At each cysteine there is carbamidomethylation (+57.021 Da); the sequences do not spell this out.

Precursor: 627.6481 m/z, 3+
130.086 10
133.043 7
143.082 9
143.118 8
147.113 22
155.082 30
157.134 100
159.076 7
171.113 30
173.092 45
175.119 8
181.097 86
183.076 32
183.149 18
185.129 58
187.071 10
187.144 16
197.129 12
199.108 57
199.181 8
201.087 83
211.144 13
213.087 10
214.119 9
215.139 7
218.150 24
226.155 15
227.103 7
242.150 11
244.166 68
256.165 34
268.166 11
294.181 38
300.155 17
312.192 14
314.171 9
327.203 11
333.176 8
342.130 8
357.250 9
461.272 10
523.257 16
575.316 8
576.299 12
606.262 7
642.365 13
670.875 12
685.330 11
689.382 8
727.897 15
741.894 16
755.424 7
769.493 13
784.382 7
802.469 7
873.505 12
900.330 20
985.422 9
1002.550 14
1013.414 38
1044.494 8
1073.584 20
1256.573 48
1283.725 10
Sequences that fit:
1. EALPTIPDECFNHLPK (prob. 99%)
Modified residues: only the fixed ones
Monoisotopic mass: 1879.9138 Da
Precursor mass error: +4.6 ppm
Explained intensity: 35%
Bonds covered: 9 of 15
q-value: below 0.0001
Species: Aliivibrio salmonicida
Neutral mass: 1879.922 Da
Order not shown by the fragments: E1-A2, P4-T5, P7-D8, E9-C10, F11-H13
Annotated peaks:
130.086 y1-NH3
133.043 immonium C(cam)
147.113 y1
173.092 a2
183.076 b2-H2O
201.087 b2
226.155 y2-H2O
244.166 y2
294.181 int(LPT-H2O)
312.192 int(LPT)
314.171 b3
342.130 int(PDE)
357.250 y3
523.257 y13+++
685.330 y11++
755.424 y6
784.382 y13++
1044.494 y8
1256.573 y10

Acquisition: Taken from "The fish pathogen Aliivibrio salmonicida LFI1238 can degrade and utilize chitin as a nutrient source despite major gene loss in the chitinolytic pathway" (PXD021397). Sample organism: Aliivibrio salmonicida LFI1238. Digested with trypsin. Fragmentation: HCD; instrument: Q Exactive.